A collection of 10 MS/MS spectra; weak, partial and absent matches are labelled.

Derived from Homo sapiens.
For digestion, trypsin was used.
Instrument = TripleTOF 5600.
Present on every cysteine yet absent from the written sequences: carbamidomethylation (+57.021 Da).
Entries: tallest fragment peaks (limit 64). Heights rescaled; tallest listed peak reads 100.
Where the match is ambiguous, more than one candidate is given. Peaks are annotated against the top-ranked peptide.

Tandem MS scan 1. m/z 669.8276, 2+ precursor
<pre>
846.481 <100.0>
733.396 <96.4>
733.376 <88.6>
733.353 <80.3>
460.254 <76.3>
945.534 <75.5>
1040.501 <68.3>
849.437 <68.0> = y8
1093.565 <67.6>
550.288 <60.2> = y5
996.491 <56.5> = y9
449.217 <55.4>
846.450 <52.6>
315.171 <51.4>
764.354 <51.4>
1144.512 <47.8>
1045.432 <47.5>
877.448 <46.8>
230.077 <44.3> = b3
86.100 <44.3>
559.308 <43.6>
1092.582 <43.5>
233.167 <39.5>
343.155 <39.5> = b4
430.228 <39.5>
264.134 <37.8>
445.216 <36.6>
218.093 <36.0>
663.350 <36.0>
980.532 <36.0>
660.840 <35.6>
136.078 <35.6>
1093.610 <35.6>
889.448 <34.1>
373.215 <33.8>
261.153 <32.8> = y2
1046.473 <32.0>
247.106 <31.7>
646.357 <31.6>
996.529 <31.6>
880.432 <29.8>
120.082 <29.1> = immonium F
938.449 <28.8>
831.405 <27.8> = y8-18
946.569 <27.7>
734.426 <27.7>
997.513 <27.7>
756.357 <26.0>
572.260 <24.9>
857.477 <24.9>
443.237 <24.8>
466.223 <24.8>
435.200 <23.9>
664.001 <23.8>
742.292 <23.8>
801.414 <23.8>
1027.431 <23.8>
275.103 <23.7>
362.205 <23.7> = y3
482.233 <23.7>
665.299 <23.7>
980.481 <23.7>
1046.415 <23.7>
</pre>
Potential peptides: {"GGDLFDAITSTNK": "90%"}
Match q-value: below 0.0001 | Organism: Homo sapiens | Neutral mass: 1337.641 Da

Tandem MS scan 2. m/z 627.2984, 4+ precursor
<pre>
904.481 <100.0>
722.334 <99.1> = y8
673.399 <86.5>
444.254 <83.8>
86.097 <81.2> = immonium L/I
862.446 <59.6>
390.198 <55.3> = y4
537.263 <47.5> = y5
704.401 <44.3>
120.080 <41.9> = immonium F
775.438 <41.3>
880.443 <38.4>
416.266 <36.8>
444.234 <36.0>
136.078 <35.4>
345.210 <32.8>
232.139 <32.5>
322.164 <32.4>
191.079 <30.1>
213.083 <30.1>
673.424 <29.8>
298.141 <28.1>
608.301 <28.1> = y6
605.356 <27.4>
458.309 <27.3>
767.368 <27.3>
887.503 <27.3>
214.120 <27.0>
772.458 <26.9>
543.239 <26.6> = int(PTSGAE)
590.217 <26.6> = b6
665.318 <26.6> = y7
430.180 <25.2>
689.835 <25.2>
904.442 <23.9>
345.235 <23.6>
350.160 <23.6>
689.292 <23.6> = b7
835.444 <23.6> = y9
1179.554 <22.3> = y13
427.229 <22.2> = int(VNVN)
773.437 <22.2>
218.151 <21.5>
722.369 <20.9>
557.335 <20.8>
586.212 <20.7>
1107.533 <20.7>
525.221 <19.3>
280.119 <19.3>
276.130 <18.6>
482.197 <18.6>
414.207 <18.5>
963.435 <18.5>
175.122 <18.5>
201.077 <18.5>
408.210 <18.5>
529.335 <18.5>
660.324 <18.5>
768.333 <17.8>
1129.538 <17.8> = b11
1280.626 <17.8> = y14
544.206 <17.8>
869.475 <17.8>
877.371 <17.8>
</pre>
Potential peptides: {"GSDCGIVNVNIPTSGAEIGGAFGGEK": "90%"}
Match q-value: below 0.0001 | Organism: Homo sapiens | Neutral mass: 2505.164 Da

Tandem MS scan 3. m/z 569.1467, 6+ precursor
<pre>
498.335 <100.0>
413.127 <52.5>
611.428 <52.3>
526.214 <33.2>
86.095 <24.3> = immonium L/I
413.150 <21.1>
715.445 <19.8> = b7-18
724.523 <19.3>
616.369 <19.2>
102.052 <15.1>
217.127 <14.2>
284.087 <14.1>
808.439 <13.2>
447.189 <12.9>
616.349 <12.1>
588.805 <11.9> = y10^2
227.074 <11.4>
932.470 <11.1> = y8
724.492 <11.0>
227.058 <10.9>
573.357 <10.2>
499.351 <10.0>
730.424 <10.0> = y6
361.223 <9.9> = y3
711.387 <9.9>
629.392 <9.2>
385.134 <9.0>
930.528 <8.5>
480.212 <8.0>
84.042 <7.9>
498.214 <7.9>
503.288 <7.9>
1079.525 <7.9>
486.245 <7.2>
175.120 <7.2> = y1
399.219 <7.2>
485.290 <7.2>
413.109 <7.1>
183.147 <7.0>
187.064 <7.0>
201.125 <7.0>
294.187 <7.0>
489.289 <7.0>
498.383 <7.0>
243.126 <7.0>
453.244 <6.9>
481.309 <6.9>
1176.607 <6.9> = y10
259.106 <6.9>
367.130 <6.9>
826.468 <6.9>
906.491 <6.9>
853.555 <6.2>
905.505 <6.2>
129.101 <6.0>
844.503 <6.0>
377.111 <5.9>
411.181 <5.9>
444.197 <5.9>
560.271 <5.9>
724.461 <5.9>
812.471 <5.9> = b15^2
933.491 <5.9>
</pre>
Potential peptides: {"KLPPLPSLTSQPHQVLASEPIPFSDLQQVSR": "60%", "anything else": "40%"}
Neutral mass: 3408.837 Da

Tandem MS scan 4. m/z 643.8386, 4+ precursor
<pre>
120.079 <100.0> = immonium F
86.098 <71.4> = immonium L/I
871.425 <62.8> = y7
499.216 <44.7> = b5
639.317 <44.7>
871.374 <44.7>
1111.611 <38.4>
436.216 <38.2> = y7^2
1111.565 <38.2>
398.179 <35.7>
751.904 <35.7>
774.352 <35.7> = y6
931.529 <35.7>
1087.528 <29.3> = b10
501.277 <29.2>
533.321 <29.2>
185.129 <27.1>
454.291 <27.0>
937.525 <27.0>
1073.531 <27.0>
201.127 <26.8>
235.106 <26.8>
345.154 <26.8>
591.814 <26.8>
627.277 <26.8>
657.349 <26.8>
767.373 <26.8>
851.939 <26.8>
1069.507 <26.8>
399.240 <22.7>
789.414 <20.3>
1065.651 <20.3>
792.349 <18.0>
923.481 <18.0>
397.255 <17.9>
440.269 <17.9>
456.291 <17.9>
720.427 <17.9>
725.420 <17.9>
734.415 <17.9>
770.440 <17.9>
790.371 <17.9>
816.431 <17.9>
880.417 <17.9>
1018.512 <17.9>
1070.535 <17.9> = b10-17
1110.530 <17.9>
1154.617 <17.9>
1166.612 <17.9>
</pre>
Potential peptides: {"TPGDQILNFTILQIFPFTYESK": "60%", "anything else": "40%"}
Neutral mass: 2571.325 Da

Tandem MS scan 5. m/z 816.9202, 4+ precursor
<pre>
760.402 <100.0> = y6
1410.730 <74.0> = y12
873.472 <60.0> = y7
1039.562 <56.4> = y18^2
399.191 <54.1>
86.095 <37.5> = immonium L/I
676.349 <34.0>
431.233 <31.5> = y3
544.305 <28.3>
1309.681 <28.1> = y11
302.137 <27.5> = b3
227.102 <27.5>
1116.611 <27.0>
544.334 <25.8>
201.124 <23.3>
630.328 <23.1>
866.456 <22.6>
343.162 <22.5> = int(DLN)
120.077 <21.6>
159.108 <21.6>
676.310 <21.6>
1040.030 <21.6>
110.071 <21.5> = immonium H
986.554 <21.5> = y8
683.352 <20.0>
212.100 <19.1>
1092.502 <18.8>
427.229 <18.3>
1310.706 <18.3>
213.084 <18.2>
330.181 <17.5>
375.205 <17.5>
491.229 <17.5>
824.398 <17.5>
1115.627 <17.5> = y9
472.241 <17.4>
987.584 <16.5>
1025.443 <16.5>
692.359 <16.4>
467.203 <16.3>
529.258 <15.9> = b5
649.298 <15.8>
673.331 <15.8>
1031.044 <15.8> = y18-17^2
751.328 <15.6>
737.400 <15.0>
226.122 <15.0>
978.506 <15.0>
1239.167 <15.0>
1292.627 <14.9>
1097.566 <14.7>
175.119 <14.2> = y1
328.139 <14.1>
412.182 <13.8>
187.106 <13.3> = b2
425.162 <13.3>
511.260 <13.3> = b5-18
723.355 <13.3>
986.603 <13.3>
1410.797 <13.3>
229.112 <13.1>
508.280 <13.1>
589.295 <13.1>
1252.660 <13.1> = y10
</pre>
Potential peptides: {"SVDLNFLPSVDPETVLQTGHELLSELQQR": "90%"}
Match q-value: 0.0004 | Organism: Homo sapiens | Neutral mass: 3263.652 Da

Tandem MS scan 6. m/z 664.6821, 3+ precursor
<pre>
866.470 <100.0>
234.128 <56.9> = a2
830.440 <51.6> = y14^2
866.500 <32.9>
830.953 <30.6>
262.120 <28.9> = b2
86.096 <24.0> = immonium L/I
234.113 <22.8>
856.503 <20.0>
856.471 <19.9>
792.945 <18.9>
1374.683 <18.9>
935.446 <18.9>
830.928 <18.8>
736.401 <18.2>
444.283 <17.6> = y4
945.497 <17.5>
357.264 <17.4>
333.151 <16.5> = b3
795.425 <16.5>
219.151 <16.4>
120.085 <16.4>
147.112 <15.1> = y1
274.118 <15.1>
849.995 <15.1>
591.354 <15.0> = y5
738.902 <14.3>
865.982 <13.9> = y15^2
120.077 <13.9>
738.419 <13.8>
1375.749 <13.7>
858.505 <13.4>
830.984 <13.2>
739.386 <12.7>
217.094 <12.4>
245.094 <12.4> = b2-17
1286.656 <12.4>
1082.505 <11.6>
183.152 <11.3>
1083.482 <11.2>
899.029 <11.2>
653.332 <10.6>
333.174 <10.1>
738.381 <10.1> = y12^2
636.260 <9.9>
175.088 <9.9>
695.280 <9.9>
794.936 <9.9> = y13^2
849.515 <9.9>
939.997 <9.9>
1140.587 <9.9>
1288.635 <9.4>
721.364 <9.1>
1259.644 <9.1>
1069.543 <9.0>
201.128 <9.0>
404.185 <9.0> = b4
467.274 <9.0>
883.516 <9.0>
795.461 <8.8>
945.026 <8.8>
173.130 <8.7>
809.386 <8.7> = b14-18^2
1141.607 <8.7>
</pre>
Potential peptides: {"NFAALEVLREEEFSPLK": "90%"}
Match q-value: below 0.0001 | Organism: Homo sapiens | Neutral mass: 1991.024 Da

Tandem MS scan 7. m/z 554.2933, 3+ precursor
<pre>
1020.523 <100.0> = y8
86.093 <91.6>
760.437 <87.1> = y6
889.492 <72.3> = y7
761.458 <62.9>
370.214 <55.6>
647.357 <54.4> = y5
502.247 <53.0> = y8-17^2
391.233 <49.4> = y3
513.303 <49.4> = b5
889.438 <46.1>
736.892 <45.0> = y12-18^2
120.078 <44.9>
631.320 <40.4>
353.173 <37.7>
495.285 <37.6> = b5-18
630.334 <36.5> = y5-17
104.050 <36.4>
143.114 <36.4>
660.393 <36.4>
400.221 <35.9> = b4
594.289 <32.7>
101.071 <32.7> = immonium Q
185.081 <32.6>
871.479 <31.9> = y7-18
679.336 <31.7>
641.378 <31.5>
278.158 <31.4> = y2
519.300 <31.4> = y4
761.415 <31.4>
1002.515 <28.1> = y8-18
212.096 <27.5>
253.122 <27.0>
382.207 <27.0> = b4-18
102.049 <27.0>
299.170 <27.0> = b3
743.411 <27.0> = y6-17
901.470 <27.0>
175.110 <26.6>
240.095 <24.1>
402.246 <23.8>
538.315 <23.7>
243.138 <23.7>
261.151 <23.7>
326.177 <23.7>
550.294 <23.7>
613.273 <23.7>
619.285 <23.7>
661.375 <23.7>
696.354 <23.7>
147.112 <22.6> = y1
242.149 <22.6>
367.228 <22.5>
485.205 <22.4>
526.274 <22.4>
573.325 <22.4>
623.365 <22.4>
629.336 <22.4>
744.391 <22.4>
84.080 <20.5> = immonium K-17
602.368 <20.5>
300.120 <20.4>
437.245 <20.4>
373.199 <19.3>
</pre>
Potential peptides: {"AVQTLQMELQQIMK": "99%"}
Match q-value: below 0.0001 | Organism: Homo sapiens | Neutral mass: 1659.858 Da

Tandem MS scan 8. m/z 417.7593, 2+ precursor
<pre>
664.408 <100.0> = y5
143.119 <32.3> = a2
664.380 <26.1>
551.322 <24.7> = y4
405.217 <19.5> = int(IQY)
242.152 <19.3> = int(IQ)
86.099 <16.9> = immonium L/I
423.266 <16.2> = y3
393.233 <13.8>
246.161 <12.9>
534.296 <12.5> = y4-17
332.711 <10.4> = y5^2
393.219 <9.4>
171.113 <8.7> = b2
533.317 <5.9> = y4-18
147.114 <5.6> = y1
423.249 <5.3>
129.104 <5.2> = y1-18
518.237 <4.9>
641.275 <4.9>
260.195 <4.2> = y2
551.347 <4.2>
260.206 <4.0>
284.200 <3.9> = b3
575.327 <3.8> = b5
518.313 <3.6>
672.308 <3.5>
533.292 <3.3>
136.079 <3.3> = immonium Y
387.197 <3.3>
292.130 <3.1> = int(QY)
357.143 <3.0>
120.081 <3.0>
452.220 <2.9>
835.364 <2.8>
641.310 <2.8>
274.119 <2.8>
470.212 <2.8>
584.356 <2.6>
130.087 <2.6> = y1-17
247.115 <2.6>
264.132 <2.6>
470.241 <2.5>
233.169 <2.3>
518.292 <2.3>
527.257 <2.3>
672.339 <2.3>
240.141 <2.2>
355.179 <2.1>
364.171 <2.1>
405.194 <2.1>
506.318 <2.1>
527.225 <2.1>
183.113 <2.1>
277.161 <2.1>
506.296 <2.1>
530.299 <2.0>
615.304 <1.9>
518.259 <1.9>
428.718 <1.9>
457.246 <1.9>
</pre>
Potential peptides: {"GIIQYLK": "99%"}
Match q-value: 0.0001 | Organism: Homo sapiens | Neutral mass: 833.504 Da

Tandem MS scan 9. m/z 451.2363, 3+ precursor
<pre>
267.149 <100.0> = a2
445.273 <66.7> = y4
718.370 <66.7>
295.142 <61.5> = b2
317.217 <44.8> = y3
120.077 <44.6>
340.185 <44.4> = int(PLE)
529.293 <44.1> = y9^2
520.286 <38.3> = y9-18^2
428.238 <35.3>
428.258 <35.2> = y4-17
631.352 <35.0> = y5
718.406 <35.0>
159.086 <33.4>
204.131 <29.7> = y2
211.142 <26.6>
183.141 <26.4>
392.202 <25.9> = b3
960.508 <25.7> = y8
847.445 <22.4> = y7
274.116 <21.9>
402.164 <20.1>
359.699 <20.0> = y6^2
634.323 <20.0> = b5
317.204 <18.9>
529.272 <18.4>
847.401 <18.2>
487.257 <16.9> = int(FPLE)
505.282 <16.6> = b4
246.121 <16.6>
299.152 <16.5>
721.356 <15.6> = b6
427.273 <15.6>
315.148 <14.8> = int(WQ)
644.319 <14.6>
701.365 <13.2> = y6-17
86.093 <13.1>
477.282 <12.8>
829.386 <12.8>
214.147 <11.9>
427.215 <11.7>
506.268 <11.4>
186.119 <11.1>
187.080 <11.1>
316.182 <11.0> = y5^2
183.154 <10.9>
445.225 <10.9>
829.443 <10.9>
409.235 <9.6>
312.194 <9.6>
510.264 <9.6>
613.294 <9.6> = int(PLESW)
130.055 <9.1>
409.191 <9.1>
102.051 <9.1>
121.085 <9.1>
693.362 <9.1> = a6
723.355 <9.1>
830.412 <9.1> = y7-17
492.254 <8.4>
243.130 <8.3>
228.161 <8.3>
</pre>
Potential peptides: {"FFPLESWQIGK": "99%"}
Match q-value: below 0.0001 | Organism: Homo sapiens | Neutral mass: 1350.687 Da

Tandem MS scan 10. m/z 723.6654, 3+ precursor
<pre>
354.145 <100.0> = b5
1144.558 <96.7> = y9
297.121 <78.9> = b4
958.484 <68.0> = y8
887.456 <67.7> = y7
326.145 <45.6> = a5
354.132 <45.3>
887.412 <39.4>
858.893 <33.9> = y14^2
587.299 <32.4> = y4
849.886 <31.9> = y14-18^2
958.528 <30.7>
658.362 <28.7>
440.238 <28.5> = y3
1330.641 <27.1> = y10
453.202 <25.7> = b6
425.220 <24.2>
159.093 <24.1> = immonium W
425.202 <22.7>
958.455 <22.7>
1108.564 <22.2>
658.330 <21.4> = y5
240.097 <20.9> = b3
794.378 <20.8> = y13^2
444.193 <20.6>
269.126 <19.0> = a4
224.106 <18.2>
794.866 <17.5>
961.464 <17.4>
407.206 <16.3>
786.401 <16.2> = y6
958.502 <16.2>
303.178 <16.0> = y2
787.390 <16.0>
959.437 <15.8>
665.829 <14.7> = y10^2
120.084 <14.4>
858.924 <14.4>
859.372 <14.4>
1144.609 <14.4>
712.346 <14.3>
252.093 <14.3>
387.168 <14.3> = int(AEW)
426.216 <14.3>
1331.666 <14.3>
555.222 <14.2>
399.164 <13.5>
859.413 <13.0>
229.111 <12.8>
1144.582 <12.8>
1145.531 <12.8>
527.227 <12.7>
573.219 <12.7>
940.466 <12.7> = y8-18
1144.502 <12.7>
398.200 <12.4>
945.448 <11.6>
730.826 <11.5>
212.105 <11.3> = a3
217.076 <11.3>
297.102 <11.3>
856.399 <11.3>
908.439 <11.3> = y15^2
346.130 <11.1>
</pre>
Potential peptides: {"(-17.03)-QGAGGVEGAEWWATQAFHQR": "99%"}
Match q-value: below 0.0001 | Organism: Homo sapiens | Neutral mass: 2167.974 Da